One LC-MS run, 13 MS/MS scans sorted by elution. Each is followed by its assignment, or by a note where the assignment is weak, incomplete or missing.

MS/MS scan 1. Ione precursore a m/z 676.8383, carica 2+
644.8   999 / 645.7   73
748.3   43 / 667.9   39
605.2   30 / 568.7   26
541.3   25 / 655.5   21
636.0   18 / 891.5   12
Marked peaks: 748.3 [y(7)] | 605.2 [b(3) +[TMT6plex]-M[Oxidation]LD] | 891.5 [b(6) +NTA] | 667.9 [prec-H2O^2]
Suggested sequence: [TMT6plex]-M[Oxidation]LDNTAASER
Confidence: 60%

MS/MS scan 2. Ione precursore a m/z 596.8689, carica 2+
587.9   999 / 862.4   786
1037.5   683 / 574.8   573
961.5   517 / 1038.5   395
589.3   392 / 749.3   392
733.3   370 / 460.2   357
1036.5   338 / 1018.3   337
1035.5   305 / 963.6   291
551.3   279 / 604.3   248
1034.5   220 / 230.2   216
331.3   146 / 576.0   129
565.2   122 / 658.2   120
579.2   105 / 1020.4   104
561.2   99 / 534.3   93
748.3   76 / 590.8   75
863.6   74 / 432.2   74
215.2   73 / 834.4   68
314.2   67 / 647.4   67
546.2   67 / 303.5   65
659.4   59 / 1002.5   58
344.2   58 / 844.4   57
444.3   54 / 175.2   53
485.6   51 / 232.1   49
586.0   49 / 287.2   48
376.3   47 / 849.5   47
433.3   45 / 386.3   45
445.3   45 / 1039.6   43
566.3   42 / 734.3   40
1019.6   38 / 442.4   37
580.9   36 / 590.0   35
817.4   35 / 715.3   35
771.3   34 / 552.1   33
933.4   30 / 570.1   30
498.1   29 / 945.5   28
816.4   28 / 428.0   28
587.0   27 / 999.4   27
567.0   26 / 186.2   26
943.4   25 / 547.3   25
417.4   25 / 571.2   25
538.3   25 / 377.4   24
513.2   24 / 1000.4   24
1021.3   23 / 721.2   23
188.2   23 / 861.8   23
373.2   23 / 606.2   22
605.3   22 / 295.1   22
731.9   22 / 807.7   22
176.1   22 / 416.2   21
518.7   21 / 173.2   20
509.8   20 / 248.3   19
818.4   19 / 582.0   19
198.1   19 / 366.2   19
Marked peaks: 376.3 [y(1) +K[TMT6plex]] | 534.3 [y(3) +TG] | 647.4 [y(4) +L] | 849.5 [y(6) +TT] | 344.2 [b(1) +[TMT6plex]-N] | 546.2 [b(3) +TT] | 817.4 [b(6) +LTG] | 417.4 [a(2)] | 587.9 [prec-H2O^2] | 547.3 [b(3) isotope] | 818.4 [b(6) isotope]
Suggested sequence: [TMT6plex]-NTTLTGK[TMT6plex]
Confidence: 90%
PTMs: a TMT 6/10/11-plex tag on the N-terminus and a TMT 6/10/11-plex tag on K7
Monoisotopic mass: 1191.7229 Da
Taxon: Paratrimastix pyriformis

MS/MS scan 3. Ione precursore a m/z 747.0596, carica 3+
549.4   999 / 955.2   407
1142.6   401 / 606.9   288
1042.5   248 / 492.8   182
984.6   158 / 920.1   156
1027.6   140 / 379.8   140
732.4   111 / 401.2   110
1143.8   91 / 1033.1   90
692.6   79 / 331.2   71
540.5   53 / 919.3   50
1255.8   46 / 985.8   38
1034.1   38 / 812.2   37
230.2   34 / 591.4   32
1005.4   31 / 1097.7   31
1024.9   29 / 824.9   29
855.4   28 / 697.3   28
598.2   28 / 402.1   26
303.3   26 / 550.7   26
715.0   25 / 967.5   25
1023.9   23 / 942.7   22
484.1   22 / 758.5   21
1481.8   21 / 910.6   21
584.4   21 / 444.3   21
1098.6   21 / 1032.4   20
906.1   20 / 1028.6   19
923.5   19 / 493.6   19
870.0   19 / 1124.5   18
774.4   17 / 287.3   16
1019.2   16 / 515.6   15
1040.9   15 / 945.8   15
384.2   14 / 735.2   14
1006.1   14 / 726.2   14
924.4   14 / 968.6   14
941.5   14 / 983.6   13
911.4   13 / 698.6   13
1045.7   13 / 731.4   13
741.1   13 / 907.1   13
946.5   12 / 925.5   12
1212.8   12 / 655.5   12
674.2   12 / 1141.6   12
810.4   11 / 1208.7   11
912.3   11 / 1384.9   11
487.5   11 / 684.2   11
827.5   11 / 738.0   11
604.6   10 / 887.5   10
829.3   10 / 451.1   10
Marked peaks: 401.2 [y(3) +PER] | 758.5 [y(4) +K[TMT6plex]] | 379.8 [y(4)^2] | 444.3 [y(5)^2 +E] | 984.6 [y(6) +P] | 492.8 [y(6)^2] | 1097.7 [y(7) +I] | 549.4 [y(7)^2] | 1212.8 [y(8) +D] | 606.9 [y(8)^2] | 824.9 [y(12)^2] | 955.2 [y(14)^2 +PY] | 331.2 [b(1) +[TMT6plex]-T] | 591.4 [b(3) +PY] | 855.4 [b(5) +TY] | 1027.6 [b(7) +GD] | 1142.6 [b(8) +D] | 1255.8 [b(9) +I] | 1481.8 [b(11) +PE] | 920.1 [b(12)^2 +K[TMT6plex]] | 1033.1 [b(14)^2 +PE] | 967.5 [y(6)-NH3] | 540.5 [y(7)-H2O^2] | 732.4 [b(11)-H2O^2] | 303.3 [a(1)] | 402.1 [y(3) isotope] | 968.6 [y(6)-NH3 isotope] | 985.8 [y(6) isotope] | 1028.6 [b(7) isotope] | 1098.6 [y(7) isotope] | 1143.8 [b(8) isotope]
Suggested sequence: [TMT6plex]-TPYTYGDDIPEK[TMT6plex]PER
Confidence: 99%
PTMs: a TMT 6/10/11-plex tag on the N-terminus and a TMT 6/10/11-plex tag on K12
Monoisotopic mass: 2238.1574 Da
Taxon: Paratrimastix pyriformis

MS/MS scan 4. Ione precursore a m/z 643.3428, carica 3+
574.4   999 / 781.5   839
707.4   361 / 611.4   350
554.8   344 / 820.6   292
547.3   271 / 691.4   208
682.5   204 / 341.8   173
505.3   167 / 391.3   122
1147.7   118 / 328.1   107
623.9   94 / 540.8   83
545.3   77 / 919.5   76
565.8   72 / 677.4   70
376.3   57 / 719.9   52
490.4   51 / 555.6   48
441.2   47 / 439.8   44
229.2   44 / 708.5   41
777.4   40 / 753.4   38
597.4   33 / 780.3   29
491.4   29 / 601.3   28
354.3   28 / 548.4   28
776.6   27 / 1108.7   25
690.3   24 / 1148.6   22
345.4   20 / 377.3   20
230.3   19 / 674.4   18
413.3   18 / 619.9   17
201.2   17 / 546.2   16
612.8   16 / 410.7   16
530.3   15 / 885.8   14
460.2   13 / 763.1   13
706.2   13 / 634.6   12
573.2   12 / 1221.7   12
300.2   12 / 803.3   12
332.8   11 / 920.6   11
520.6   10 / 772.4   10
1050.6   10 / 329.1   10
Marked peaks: 376.3 [y(1) +K[TMT6plex]] | 490.4 [y(2) +N] | 547.3 [y(3) +G] | 707.4 [y(4) +C[Carbamidomethyl]] | 354.3 [y(4)^2] | 820.6 [y(5) +L] | 919.5 [y(6) +V] | 1050.6 [y(7) +M] | 1147.7 [y(8) +P] | 574.4 [y(8)^2] | 623.9 [y(9)^2 +V] | 545.3 [b(3) +[TMT6plex]-DAE] | 341.8 [b(4)^2 +H] | 781.5 [b(5) +V] | 391.3 [b(5)^2] | 439.8 [b(6)^2 +P] | 505.3 [b(7)^2 +M] | 1108.7 [b(8) +V] | 554.8 [b(8)^2] | 1221.7 [b(9) +L] | 611.4 [b(9)^2] | 691.4 [b(10)^2 +C[Carbamidomethyl]] | 719.9 [b(11)^2 +G] | 777.4 [b(12)^2 +N] | 682.5 [b(4) or b(10)-H2O^2] | 377.3 [y(1) isotope] | 546.2 [b(3) isotope] | 548.4 [y(3) isotope] | 708.5 [y(4) isotope] | 920.6 [y(6) isotope] | 1148.6 [y(8) isotope]
Suggested sequence: [TMT6plex]-DAEHVPMVLC[Carbamidomethyl]GNK[TMT6plex]
Confidence: 99%
PTMs: a TMT 6/10/11-plex tag on the N-terminus, carbamidomethylation on C10 and a TMT 6/10/11-plex tag on K13
Monoisotopic mass: 1927.0061 Da
Taxon: Paratrimastix pyriformis

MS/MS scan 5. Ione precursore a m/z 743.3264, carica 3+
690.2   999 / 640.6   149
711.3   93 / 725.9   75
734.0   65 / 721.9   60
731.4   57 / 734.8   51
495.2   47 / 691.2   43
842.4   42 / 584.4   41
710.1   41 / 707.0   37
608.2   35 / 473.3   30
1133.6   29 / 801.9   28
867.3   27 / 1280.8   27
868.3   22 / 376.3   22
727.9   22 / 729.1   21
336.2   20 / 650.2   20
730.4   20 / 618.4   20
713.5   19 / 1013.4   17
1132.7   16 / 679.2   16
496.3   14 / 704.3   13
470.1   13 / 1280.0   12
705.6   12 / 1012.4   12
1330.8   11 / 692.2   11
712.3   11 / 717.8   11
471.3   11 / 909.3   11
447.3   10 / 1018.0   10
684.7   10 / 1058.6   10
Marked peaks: 495.2 [y(3) +C[Carbamidomethyl]C[Carbamidomethyl]R] | 608.2 [y(4) +I] | 842.4 [y(6) +SF] | 711.3 [y(11)^2] | 867.3 [b(14)^2] | 801.9 [b(13)-H2O^2] | 496.3 [y(3) isotope]
Suggested sequence: [TMT6plex]-YADGTATTC[Carbamidomethyl]TDSFIC[Carbamidomethyl]C[Carbamidomethyl]R
Confidence: 90%
PTMs: a TMT 6/10/11-plex tag on the N-terminus, carbamidomethylation on C9, carbamidomethylation on C15 and carbamidomethylation on C16
Monoisotopic mass: 2226.9547 Da
Taxon: Paratrimastix pyriformis

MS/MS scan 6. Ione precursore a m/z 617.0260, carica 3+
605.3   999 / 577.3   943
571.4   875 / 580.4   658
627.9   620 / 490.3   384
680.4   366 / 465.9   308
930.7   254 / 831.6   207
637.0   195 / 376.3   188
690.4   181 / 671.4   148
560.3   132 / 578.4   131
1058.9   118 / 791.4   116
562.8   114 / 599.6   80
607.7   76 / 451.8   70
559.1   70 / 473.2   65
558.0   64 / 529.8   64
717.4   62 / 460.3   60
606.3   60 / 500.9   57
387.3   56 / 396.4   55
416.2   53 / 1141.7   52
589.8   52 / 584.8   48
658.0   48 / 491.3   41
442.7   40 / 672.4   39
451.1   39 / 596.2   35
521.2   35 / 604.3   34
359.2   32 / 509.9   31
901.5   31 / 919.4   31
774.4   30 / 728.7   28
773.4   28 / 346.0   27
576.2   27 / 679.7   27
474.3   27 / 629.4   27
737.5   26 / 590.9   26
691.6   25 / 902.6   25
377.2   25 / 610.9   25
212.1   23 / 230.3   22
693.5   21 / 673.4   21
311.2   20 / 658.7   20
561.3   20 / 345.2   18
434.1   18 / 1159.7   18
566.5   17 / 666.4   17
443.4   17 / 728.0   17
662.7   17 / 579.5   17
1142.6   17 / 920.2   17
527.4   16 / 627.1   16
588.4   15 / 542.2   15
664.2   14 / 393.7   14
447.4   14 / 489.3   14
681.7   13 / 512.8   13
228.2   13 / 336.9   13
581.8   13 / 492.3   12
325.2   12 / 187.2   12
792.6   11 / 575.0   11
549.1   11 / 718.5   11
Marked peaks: 376.3 [y(1) +K[TMT6plex]] | 577.3 [y(3) +SN] | 690.4 [y(4) +L] | 791.4 [y(5) +T] | 919.4 [y(6) +Q] | 460.3 [y(6)^2] | 509.9 [y(7)^2 +V] | 604.3 [b(3) +[TMT6plex]-LM[Oxidation]N] | 717.4 [b(4) +L] | 831.6 [b(5) +N] | 930.7 [b(6) +V] | 465.9 [b(6)^2] | 529.8 [b(7)^2 +Q] | 580.4 [b(8)^2 +T] | 637.0 [b(9)^2 +L] | 737.5 [b(11)^2 +SN] | 560.3 [y(3)-NH3] | 571.4 [b(8)-H2O^2] | 627.9 [b(9)-H2O^2] | 490.3 [y(2) or b(2)] | 671.4 [b(10)-H2O^2 or y(10)-H2O^2] | 680.4 [y(10)^2 or b(10)^2] | 377.2 [y(1) isotope] | 561.3 [y(3)-NH3 isotope] | 578.4 [y(3) isotope] | 718.5 [b(4) isotope] | 792.6 [y(5) isotope]
Suggested sequence: [TMT6plex]-LM[Oxidation]NLNVQTLSNK[TMT6plex]
Confidence: 99%
PTMs: a TMT 6/10/11-plex tag on the N-terminus, oxidation on M2 and a TMT 6/10/11-plex tag on K12
Monoisotopic mass: 1848.0545 Da
Taxon: Paratrimastix pyriformis

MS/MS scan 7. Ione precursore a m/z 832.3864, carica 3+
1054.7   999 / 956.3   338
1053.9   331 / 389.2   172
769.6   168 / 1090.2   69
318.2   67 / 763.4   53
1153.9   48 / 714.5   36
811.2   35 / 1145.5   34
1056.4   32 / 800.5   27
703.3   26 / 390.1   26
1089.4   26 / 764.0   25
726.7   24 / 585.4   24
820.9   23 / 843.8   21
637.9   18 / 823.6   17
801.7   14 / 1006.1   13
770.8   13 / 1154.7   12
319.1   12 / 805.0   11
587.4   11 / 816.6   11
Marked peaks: 587.4 [y(6)] | 956.3 [y(17)^2] | 1053.9 [y(19)^2 +PV] | 703.3 [y(19)^3] | 1153.9 [y(21)^2 +QA] | 769.6 [y(21)^3] | 318.2 [b(2) +[Acetyl]-M[Oxidation]Q] | 389.2 [b(3) +A] | 585.4 [b(5) +PV] | 390.1 [b(3) isotope]
Suggested sequence: [Acetyl]-M[Oxidation]QAPVPQPVEDHGDYWVNAAGR
Confidence: 90%
PTMs: acetylation on the N-terminus and oxidation on M1
Monoisotopic mass: 2494.1336 Da
Taxon: Paratrimastix pyriformis

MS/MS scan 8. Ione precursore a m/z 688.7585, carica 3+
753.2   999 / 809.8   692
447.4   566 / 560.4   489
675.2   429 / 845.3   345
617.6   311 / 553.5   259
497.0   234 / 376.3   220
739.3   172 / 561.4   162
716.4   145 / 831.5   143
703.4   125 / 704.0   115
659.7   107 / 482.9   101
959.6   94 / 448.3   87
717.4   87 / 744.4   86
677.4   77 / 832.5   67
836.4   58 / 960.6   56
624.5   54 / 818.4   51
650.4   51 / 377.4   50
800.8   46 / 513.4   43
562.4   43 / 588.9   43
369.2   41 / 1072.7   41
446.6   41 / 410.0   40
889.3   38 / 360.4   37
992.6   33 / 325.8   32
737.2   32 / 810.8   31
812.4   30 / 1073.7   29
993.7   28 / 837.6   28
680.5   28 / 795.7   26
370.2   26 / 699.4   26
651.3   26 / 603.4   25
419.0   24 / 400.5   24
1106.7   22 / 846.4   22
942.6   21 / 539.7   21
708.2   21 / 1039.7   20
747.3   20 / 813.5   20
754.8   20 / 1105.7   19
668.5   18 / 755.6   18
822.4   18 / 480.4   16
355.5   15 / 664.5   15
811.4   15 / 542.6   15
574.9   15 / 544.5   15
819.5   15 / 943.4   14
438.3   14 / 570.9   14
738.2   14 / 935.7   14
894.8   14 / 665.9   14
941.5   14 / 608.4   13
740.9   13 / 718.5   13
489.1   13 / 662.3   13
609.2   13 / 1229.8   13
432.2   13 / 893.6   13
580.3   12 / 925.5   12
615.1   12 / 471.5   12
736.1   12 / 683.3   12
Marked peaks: 376.3 [y(1) +K[TMT6plex]] | 447.4 [y(2) +A] | 560.4 [y(3) +L] | 659.7 [y(4) +V] | 716.4 [y(5) +G] | 831.5 [y(6) +D] | 959.6 [y(7) +Q] | 1072.7 [y(8) +L] | 513.4 [b(3) +[TMT6plex]-GII] | 650.4 [b(4) +H] | 992.6 [b(8)] | 497.0 [b(8)^2] | 553.5 [b(9)^2 +L] | 617.6 [b(10)^2 +Q] | 675.2 [b(11)^2 +D] | 703.4 [b(12)^2 +G] | 753.2 [b(13)^2 +V] | 809.8 [b(14)^2 +L] | 845.3 [b(15)^2 +A] | 942.6 [y(7)-NH3] | 818.4 [b(6)-H2O] | 744.4 [b(13)-NH3^2 or b(13)-H2O^2] | 377.4 [y(1) isotope] | 448.3 [y(2) isotope] | 561.4 [y(3) isotope] | 651.3 [b(4) isotope] | 717.4 [y(5) isotope] | 819.5 [b(6)-H2O isotope] | 832.5 [y(6) isotope] | 943.4 [y(7)-NH3 isotope] | 960.6 [y(7) isotope] | 1073.7 [y(8) isotope]
Suggested sequence: [TMT6plex]-GIIHSVGVLQDGVLAK[TMT6plex]
Confidence: 99%
PTMs: a TMT 6/10/11-plex tag on the N-terminus and a TMT 6/10/11-plex tag on K16
Monoisotopic mass: 2063.2509 Da
Taxon: Paratrimastix pyriformis

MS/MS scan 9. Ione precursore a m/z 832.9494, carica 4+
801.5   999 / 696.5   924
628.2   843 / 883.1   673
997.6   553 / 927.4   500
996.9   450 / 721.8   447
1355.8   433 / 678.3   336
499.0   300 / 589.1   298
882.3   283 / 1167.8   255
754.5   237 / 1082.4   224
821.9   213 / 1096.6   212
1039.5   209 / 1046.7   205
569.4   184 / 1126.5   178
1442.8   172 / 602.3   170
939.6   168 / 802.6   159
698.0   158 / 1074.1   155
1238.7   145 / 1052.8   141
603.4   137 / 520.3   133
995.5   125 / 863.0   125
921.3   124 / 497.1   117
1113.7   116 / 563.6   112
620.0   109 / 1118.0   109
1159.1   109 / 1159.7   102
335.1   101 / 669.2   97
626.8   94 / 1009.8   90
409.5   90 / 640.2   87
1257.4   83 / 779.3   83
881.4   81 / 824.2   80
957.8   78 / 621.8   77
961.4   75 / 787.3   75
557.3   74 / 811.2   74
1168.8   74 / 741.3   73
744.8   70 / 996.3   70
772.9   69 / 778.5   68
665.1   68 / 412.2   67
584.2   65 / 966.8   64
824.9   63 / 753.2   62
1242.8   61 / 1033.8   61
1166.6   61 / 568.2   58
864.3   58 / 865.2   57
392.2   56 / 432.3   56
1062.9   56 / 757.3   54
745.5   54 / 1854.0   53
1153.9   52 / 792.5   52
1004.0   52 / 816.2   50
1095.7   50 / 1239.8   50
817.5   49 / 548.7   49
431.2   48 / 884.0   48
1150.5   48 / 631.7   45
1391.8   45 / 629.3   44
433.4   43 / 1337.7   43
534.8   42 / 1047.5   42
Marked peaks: 431.2 [y(3) +QQR] | 568.2 [y(4) +H] | 753.2 [y(6) +NA] | 881.4 [y(7) +Q] | 1095.7 [y(9) +TI] | 1166.6 [y(10) +A] | 669.2 [y(12)^2 +VA] | 921.3 [y(16)^2] | 817.5 [b(3) +[TMT6plex]-TK[TMT6plex]E] | 409.5 [b(3)^2] | 1391.8 [b(9)] | 696.5 [b(9)^2] | 801.5 [b(11)^2 +PL] | 883.1 [b(12)^2 +Y] | 939.6 [b(13)^2 +L] | 996.9 [b(14)^2 +D] | 1046.7 [b(15)^2 +V] | 1082.4 [b(16)^2 +A] | 1118.0 [b(17)^2 +A] | 1009.8 [b(24)^3] | 1159.1 [b(18)-H2O^2]
Suggested sequence: [TMT6plex]-TK[TMT6plex]EPGSFGEPLYLDVAATIQNAHQQR
Confidence: 99%
PTMs: a TMT 6/10/11-plex tag on the N-terminus and a TMT 6/10/11-plex tag on K2
Monoisotopic mass: 3327.7617 Da

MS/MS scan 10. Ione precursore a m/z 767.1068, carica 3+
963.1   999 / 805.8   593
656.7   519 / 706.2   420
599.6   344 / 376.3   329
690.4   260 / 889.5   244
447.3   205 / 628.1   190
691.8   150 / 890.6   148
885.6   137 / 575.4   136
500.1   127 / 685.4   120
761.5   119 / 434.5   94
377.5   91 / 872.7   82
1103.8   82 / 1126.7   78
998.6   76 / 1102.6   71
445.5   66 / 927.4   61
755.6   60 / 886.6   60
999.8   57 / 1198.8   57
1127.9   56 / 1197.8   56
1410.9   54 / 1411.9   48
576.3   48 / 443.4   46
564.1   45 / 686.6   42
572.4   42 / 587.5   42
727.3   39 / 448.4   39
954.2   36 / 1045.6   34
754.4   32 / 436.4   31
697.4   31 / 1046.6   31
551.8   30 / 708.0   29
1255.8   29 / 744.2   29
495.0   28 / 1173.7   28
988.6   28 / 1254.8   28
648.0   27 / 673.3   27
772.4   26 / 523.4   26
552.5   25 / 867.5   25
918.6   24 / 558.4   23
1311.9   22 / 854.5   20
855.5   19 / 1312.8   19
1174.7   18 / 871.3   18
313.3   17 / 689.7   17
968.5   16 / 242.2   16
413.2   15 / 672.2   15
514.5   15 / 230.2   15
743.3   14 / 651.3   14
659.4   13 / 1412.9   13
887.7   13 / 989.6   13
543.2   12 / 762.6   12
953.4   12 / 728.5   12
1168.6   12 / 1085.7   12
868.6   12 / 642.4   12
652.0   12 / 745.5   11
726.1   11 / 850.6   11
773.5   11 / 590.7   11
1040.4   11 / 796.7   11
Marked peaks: 376.3 [y(1) +K[TMT6plex]] | 447.3 [y(2) +A] | 575.4 [y(3) +Q] | 690.4 [y(4) +D] | 761.5 [y(5) +A] | 889.5 [y(6) +Q] | 988.6 [y(7) +V] | 1045.6 [y(8) +G] | 523.4 [y(8)^2] | 1102.6 [y(9) +G] | 551.8 [y(9)^2] | 1173.7 [y(10) +A] | 587.5 [y(10)^2] | 708.0 [y(12)^2 +LQ] | 572.4 [b(3) +[TMT6plex]-ENV] | 685.4 [b(4) +I] | 772.4 [b(5) +S] | 885.6 [b(6) +I] | 998.6 [b(7) +L] | 500.1 [b(7)^2] | 1126.7 [b(8) +Q] | 1197.8 [b(9) +A] | 599.6 [b(9)^2] | 1254.8 [b(10) +G] | 628.1 [b(10)^2] | 656.7 [b(11)^2 +G] | 1410.9 [b(12) +V] | 706.2 [b(12)^2] | 805.8 [b(14)^2 +QA] | 558.4 [y(3)-NH3] | 754.4 [b(5)-H2O] | 867.5 [b(6)-H2O] | 448.4 [y(2) isotope] | 576.3 [y(3) isotope] | 686.6 [b(4) isotope] | 762.6 [y(5) isotope] | 773.5 [b(5) isotope] | 868.6 [b(6)-H2O isotope] | 886.6 [b(6) isotope] | 890.6 [y(6) isotope] | 989.6 [y(7) isotope] | 999.8 [b(7) isotope] | 1127.9 [b(8) isotope] | 1174.7 [y(10) isotope] | 1411.9 [b(12) isotope]
Suggested sequence: [TMT6plex]-ENVISILQAGGVQADQAK[TMT6plex]
Confidence: 99%
PTMs: a TMT 6/10/11-plex tag on the N-terminus and a TMT 6/10/11-plex tag on K18
Monoisotopic mass: 2298.2949 Da
Taxon: Paratrimastix pyriformis

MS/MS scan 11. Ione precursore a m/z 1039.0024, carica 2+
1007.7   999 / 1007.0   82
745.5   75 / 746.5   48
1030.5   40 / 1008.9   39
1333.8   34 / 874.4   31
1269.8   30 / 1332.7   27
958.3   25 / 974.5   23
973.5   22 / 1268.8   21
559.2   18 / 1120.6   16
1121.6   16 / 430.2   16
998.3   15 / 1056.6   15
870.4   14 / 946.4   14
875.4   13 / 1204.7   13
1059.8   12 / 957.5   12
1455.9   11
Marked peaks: 430.2 [b(2) +[TMT6plex]-AE] | 874.4 [b(5) +EWE] | 973.5 [b(6) +V] | 1120.6 [b(7) +M[Oxidation]] | 875.4 [b(5) isotope]
Suggested sequence: [TMT6plex]-AEEWEVM[Oxidation]PDLFFYR
Confidence: 90%
PTMs: a TMT 6/10/11-plex tag on the N-terminus and oxidation on M7
Monoisotopic mass: 2075.9866 Da
Taxon: Paratrimastix pyriformis

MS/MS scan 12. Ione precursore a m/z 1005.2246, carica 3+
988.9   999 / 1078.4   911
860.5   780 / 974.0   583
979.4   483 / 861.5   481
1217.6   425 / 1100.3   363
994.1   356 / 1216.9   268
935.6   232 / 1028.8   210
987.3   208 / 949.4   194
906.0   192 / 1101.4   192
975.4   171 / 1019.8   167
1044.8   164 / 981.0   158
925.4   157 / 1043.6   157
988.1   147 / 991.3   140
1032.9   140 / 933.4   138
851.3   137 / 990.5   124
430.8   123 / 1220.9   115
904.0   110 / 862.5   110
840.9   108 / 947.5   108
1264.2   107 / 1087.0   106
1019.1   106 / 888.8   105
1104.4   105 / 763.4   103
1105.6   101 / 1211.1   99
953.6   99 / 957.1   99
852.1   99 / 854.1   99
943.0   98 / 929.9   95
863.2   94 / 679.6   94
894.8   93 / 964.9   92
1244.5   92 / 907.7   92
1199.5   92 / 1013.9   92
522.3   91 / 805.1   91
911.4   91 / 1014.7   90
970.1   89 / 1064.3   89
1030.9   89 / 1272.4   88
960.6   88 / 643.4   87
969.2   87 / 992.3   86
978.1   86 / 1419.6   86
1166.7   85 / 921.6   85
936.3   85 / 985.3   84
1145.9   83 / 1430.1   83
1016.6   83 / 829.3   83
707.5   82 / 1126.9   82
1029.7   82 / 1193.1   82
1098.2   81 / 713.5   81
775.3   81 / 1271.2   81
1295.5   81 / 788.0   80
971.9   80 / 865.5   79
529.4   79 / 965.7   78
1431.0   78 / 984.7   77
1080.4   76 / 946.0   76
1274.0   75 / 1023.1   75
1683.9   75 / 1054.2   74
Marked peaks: 763.4 [y(4)] | 860.5 [y(5) +P] | 1145.9 [y(8) +SVV] | 529.4 [b(3) +[TMT6plex]-EIG] | 679.6 [b(9)^2] | 851.3 [b(12)^2 +EIT] | 1683.9 [b(12)-NH3] | 829.3 [y(13)^2 or y(19)^3] | 861.5 [y(5) isotope]
Suggested sequence: [TMT6plex]-EIGLWFRPEEITPASVVPC[Carbamidomethyl]INK[TMT6plex]
Confidence: 95%
PTMs: a TMT 6/10/11-plex tag on the N-terminus, carbamidomethylation on C19 and a TMT 6/10/11-plex tag on K22
Monoisotopic mass: 3012.6512 Da
Taxon: Paratrimastix pyriformis

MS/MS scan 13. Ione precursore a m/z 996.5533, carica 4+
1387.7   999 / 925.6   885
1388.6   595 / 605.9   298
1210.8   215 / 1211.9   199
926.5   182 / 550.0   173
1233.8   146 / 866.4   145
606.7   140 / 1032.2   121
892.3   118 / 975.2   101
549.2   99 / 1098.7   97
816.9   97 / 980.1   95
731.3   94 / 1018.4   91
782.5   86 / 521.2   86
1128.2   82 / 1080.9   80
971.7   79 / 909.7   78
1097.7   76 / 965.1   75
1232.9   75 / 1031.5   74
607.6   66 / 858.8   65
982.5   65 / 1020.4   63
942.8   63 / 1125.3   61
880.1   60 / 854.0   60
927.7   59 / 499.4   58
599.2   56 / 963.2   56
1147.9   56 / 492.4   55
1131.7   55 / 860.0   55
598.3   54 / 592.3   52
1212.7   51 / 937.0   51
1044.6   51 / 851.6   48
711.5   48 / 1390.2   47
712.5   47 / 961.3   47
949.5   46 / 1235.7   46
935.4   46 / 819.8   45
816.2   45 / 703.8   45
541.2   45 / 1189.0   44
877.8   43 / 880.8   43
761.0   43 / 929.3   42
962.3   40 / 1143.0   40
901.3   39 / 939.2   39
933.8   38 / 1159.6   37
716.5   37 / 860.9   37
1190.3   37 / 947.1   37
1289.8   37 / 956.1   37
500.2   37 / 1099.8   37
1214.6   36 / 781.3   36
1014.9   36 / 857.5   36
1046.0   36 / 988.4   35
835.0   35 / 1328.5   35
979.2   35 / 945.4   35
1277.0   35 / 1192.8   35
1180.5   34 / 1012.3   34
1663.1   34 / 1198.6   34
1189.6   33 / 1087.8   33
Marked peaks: 1031.5 [y(18)^2] | 1387.7 [y(25)^2] | 499.4 [b(3) +[TMT6plex]-GVI] | 598.3 [b(4) +V] | 711.5 [b(5) +I] | 782.5 [b(6) +A] | 1097.7 [b(11)] | 549.2 [b(11)^2] | 1210.8 [b(12) +I] | 605.9 [b(12)^2] | 1018.4 [b(21)^2] | 925.6 [b(18)^2 or y(25)^3] | 1211.9 [b(12) isotope]
Suggested sequence: [TMT6plex]-GVIVIASGGGGIPVISDEAGGFTGVEAVIDK[TMT6plex]DLAGQR
Confidence: 90%
PTMs: a TMT 6/10/11-plex tag on the N-terminus and a TMT 6/10/11-plex tag on K31
Monoisotopic mass: 3982.1781 Da
Taxon: Paratrimastix pyriformis

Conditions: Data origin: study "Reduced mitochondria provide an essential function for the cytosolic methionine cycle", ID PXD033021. Sample from Paratrimastix pyriformis. The sample: material: cells; tmt channels: differential centrifugation subcellular fractions (LOPIT). Enzyme: trypsin. Mass spectrometer: Orbitrap Fusion. Fragmentation method: CID. Fragment tolerance: 0.5 m/z.